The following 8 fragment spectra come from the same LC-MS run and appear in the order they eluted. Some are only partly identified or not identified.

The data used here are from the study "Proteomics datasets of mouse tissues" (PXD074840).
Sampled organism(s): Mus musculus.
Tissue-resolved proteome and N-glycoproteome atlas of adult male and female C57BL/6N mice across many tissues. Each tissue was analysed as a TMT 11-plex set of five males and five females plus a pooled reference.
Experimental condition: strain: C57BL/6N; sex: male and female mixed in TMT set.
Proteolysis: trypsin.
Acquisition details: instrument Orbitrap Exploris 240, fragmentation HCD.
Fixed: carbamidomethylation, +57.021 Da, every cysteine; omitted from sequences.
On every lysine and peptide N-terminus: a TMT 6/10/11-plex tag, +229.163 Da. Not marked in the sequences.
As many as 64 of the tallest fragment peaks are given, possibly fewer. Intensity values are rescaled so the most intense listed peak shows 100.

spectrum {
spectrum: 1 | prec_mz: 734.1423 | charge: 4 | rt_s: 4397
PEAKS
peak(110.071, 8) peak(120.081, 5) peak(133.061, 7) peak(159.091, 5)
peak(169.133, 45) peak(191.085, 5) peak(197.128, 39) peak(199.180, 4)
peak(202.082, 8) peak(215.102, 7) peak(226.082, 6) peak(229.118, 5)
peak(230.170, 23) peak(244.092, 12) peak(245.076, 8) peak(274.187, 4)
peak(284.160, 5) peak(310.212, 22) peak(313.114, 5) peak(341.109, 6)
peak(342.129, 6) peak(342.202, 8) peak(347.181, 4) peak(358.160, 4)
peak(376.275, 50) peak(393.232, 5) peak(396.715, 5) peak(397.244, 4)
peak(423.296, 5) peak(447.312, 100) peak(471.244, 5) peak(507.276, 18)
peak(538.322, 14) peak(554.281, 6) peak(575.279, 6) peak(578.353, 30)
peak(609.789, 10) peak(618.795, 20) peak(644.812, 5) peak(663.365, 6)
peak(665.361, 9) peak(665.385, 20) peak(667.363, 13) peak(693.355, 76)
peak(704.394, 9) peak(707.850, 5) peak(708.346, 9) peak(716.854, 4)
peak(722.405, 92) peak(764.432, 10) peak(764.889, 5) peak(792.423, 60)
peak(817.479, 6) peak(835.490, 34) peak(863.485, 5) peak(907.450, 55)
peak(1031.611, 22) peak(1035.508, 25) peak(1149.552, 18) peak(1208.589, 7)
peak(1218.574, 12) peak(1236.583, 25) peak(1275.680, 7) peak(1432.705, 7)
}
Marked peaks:
- 159.091: imm(W)
- 169.133: internal-PV-28
- 197.128: internal-PV
- 202.082: internal-NS
- 215.102: internal-VD
- 229.118: internal-LD
- 230.170: intact tag
- 244.092: internal-DQ
- 245.076: internal-DE
- 284.160: internal-SPV
- 310.212: internal-PVL
- 342.129: internal-DEP
- 342.202: internal-LLD
- 358.160: internal-LDE
- 376.275: y1
- 393.232: b1
- 397.244: internal-SPVL
- 423.296: internal-PVLL
- 447.312: y2
- 471.244: internal-LLDE
- 507.276: b3
- 538.322: internal-PVLLD
- 578.353: y3
- 665.361: a4
- 665.385: y4
- 667.363: internal-PVLLDE
- 693.355: b4
- 704.394: y5-18
- 722.405: y5
- 764.432: a5
- 792.423: b5
- 817.479: y6-18
- 835.490: y6
- 907.450: b6
- 1031.611: y8
- 1035.508: b7
- 1149.552: b8
- 1208.589: a9
- 1218.574: b9-18
- 1236.583: b9
- 1275.680: y10
- 1432.705: b11
Likeliest peptide: YGGWVDQNSPVLLDEPVLGSMAK
Match confidence: 0.99

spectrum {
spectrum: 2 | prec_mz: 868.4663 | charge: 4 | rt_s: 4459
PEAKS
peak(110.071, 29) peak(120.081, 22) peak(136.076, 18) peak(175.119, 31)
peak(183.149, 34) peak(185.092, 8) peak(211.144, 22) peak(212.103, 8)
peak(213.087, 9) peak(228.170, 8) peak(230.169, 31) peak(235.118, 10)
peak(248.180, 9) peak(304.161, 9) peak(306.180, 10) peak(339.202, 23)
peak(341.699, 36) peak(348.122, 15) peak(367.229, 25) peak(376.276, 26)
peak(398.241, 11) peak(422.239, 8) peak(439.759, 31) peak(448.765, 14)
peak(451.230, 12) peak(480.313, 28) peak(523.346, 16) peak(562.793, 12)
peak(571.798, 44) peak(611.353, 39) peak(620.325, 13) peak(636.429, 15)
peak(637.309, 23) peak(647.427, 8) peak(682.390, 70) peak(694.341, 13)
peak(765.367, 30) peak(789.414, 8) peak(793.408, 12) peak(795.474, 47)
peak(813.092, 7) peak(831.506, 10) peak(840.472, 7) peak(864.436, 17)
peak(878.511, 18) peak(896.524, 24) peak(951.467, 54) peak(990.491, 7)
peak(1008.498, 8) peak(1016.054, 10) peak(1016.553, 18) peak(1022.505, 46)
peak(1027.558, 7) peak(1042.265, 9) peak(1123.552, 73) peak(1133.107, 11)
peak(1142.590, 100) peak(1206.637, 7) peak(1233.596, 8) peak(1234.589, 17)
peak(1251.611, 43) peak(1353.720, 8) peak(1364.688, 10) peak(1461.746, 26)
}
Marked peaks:
- 110.071: imm(H)
- 120.081: imm(F)
- 136.076: imm(Y)
- 230.169: intact tag
- 376.276: y1
- 480.313: y6-18(2+)
- 523.346: y2
- 611.353: y8(2+)
- 636.429: y3
- 694.341: b3
- 793.408: b4
- 990.491: b6-18
- 1008.498: b6
- 1016.054: y16(2+)
- 1016.553: y16(2+) 13C
- 1133.107: y18(2+)
- 1206.637: b8
Likeliest peptide: WYDVQSVVPHPGSRPDSLEDDLILFK
Match confidence: 0.90
Further peaks fit a co-eluting peptide: HLMALTMDPLQTASVQWFER (3+, m/z 868.45): y1 175.119, y2 304.161, y3 451.230, y4 637.309, b4 682.390, y5 765.367, b5 795.474, y6 864.436, b6 896.524, y7 951.467, y8 1022.505, b7 1027.558, y9 1123.552, b8 1142.590, y10 1251.611, y11 1364.688, y12 1461.746

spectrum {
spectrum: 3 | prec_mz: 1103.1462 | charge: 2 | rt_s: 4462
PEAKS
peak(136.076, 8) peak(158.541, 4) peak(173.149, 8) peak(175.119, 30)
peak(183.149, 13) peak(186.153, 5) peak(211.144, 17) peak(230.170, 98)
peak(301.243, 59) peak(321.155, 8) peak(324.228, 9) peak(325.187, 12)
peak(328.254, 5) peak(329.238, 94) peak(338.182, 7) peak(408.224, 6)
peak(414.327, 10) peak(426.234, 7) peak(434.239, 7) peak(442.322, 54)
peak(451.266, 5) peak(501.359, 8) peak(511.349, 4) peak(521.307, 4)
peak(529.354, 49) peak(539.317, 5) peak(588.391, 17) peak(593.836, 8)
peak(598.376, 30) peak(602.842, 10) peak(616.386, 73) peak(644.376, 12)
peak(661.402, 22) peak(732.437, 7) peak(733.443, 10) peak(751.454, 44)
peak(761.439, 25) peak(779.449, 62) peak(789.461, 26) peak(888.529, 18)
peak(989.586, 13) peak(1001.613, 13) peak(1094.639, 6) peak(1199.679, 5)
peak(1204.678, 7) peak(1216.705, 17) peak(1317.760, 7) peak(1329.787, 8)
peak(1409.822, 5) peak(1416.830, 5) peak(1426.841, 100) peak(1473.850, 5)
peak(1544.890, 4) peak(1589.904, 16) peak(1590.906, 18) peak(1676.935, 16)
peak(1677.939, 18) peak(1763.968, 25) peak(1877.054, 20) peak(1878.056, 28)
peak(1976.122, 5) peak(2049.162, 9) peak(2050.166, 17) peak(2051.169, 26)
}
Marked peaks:
- 136.076: imm(Y)
- 175.119: y1
- 183.149: internal-PI-28
- 211.144: internal-PI
- 230.170: intact tag
- 301.243: a1
- 321.155: y2-17
- 324.228: internal-PII
- 325.187: internal-PIN
- 329.238: b1
- 338.182: y2
- 414.327: a2
- 426.234: internal-PINT
- 434.239: y3-17
- 442.322: b2
- 451.266: y3
- 501.359: a3
- 511.349: b3-18
- 529.354: b3
- 539.317: internal-PINTL
- 588.391: a4
- 598.376: b4-18
- 616.386: b4
- 644.376: y5-17
- 661.402: y5
- 732.437: y6
- 751.454: a5
- 761.439: b5-18
- 779.449: b5
- 789.461: y7
- 888.529: y8
- 989.586: b7
- 1001.613: y9
- 1094.639: p-17(2+)
- 1199.679: y11-17
- 1204.678: b9
- 1216.705: y11
- 1317.760: b10
- 1329.787: y12
- 1409.822: y13-17
- 1416.830: b11
- 1426.841: y13
- 1473.850: b12
- 1544.890: b13
- 1589.904: y14
- 1590.906: y14 13C
- 1676.935: y15
- 1677.939: y15 13C
- 1763.968: y16
- 1877.054: y17
- 1878.056: y17 13C
Likeliest peptide: VLSSYPINTLVGAPIIYR
Match confidence: 0.99

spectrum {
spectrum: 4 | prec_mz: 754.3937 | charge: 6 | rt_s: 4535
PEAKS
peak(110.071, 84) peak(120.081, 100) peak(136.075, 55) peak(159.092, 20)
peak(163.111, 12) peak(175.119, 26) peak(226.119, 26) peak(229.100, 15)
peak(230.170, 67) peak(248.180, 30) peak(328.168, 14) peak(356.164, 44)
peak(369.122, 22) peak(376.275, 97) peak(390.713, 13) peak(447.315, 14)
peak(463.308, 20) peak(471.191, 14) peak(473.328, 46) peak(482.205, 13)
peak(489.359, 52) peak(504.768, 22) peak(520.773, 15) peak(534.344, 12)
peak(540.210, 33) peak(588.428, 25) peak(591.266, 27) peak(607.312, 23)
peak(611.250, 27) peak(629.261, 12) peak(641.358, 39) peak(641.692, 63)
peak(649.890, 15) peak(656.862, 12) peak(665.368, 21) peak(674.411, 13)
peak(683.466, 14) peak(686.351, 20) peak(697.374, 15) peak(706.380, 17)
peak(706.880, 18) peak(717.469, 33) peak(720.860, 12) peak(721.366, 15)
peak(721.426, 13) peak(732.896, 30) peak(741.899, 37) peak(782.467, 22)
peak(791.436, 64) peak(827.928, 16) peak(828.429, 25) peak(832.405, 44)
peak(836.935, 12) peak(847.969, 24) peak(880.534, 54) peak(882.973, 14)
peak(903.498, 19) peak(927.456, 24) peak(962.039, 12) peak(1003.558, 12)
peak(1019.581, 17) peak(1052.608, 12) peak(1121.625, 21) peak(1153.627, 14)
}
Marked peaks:
- 110.071: imm(H)
- 120.081: imm(F)
- 136.075: imm(Y)
- 175.119: y1
- 226.119: internal-PGA
- 230.170: intact tag
- 520.773: b8(2+)
- 686.351: b11(2+)
- 720.860: b12-18(2+)
- 721.366: b12-18(2+) 13C
- 782.467: y6
- 827.928: b14-18(2+)
- 828.429: b14-18(2+) 13C
- 836.935: b14(2+)
Likeliest peptide: AMAALTDHPYASLTLPDDAASDCLFLRPGLPGATPFLLHR
Match confidence: 0.60

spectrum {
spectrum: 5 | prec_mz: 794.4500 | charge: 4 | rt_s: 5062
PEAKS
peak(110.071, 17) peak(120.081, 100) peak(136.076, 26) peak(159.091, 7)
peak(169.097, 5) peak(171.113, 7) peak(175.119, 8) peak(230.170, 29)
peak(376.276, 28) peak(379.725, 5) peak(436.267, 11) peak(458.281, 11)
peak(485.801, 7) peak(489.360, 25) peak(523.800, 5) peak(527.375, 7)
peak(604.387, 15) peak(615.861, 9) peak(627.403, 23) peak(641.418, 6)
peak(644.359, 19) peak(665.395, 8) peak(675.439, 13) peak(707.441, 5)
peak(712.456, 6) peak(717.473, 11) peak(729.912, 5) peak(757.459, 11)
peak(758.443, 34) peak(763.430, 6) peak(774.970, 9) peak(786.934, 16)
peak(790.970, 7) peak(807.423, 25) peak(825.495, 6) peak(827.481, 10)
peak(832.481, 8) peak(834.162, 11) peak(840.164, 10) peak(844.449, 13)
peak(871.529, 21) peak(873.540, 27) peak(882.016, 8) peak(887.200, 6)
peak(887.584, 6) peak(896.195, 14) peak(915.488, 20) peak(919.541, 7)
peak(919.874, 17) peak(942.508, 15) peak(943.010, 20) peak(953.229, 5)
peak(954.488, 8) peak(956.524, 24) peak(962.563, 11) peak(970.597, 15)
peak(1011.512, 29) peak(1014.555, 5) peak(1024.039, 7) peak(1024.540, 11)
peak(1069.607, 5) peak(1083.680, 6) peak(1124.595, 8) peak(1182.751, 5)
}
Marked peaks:
- 136.076: imm(Y)
- 230.170: intact tag
- 376.276: y1
- 489.360: y2
- 604.387: y3
- 717.473: y4
- 729.912: b10(2+)
- 786.934: b11(2+)
- 887.584: y6
- 942.508: b14(2+)
- 943.010: b14(2+) 13C
- 1024.039: b15(2+)
- 1024.540: b15(2+) 13C
Likeliest peptide: ALVSEEGEGKNPVDYIQGLLDLK
Match confidence: 0.90
Further peaks fit a co-eluting peptide: ALINADELANDVAGAEALLDR (3+, m/z 795.09): y1 175.119, b3 527.375, b4 641.418, b5 712.456, b6 827.481, y8 844.449, y9 915.488, b7 956.524, y10 1014.555, b8 1069.607

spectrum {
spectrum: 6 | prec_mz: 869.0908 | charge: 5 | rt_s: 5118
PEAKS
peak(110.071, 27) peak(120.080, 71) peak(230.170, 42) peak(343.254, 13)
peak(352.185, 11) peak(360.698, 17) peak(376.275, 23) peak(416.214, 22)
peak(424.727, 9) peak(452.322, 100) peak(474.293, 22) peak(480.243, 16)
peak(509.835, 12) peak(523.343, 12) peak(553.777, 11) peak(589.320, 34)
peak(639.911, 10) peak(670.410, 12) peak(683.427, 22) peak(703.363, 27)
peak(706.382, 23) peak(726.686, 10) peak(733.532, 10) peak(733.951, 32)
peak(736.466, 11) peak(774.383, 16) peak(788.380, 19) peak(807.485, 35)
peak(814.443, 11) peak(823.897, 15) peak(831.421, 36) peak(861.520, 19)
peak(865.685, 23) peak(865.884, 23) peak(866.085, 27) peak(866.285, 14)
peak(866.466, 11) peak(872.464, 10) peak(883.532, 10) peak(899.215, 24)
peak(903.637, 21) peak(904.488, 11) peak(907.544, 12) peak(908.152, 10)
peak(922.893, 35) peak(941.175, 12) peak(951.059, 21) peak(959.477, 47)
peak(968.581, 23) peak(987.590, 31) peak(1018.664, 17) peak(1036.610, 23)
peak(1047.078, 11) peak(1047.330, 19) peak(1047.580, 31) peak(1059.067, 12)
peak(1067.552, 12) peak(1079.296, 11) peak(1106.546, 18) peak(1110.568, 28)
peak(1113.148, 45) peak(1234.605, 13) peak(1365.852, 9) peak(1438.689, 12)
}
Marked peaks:
- 110.071: imm(H)
- 120.080: imm(F)
- 230.170: intact tag
- 343.254: b1
- 376.275: y1
- 452.322: y4(2+)
- 474.293: b2
- 509.835: y5(2+)
- 589.320: b3
- 639.911: y7(2+)
- 683.427: y8(2+)
- 703.363: b4
- 706.382: b14(3+)
- 733.532: y2
- 733.951: y9(2+)
- 788.380: b11(2+)
- 807.485: y10(2+)
- 814.443: b17(3+)
- 823.897: b12(2+)
- 831.421: b5
- 861.520: y17(3+)
- 865.685: p-17(5+)
- 865.884: p-17(5+) 13C
- 866.085: p-17(5+) 13C2
- 866.285: p-17(5+) 13C3
- 872.464: b19(3+)
- 899.215: y18(3+)
- 903.637: y4
- 907.544: y12(2+)
- 922.893: y19(3+)
- 951.059: y13(2+)
- 959.477: b6
- 968.581: y20(3+)
- 987.590: y21(3+)
- 1018.664: y5
- 1036.610: y22(3+)
- 1059.067: b14(2+)
- 1079.296: y23(3+)
- 1106.546: b7
- 1113.148: y16(2+)
- 1234.605: b8
- 1365.852: y8
- 1438.689: b10
Likeliest peptide: LMDNQQFQFGHALKPQVSSIFTSFLDGLKK
Match confidence: 0.99

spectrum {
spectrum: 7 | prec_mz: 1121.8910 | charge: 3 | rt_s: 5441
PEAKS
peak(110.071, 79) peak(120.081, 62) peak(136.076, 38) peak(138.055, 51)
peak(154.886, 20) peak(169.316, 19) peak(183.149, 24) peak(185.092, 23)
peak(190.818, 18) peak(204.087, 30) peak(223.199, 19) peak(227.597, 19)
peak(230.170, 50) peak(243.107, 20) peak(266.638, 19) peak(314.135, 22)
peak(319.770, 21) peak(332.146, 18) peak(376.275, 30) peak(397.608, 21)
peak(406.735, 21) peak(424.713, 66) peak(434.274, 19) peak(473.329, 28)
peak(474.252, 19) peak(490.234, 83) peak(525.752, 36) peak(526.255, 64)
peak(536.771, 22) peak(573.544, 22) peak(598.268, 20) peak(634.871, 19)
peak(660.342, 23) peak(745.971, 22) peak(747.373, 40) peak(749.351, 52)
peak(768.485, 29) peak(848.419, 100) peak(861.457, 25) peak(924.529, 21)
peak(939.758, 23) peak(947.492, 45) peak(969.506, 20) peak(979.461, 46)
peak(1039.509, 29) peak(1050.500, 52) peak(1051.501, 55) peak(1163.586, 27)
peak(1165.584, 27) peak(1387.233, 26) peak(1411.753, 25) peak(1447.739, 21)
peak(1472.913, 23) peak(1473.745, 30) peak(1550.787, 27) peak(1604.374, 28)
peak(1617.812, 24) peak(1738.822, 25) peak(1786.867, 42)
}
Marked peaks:
- 230.170: intact tag
- 314.135: internal-TPD
- 474.252: y9(2+)
- 660.342: y6
- 747.373: y7
- 749.351: b5
- 848.419: b6
- 947.492: y9
- 979.461: b7
- 1050.500: b8
- 1051.501: b8 13C
- 1163.586: b9
- 1473.745: y14
- 1786.867: y17
Likeliest peptide: MGMEAVMALLEATPDTPACVVSLSGNQSVR
Match confidence: 0.90

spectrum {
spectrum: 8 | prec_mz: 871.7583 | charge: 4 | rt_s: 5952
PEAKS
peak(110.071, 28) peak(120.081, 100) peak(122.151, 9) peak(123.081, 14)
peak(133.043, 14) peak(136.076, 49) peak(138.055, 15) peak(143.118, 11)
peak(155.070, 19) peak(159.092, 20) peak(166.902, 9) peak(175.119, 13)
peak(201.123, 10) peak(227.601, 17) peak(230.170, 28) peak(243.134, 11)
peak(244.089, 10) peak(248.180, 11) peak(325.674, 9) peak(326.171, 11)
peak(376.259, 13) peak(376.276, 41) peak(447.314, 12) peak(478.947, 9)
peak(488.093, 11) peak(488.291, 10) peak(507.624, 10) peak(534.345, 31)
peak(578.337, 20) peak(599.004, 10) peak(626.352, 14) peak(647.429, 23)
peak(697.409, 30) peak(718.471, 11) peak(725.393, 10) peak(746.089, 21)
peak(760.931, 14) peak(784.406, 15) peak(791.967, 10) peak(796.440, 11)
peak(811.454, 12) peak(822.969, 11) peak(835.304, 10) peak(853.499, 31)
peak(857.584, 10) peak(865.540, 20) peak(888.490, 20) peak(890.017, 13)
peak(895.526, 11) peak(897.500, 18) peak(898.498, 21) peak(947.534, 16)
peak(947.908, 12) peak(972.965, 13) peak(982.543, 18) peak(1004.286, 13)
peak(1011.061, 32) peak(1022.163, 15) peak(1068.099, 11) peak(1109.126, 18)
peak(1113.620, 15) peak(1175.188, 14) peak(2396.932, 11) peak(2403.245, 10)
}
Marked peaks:
- 120.081: imm(F)
- 136.076: imm(Y)
- 159.092: imm(W)
- 201.123: internal-VT
- 230.170: intact tag
- 376.276: y1
- 447.314: y2
- 534.345: y3
- 697.409: y4
- 760.931: b9(2+)
- 811.454: b10(2+)
- 853.499: y6
- 888.490: b12-18(2+)
- 897.500: b12(2+)
- 982.543: b14(2+)
- 1011.061: b15(2+)
- 1109.126: b17-18(2+)
Likeliest peptide: AFVTDWDKVTATVAGLTLLAVGVYSAK
Match confidence: 0.90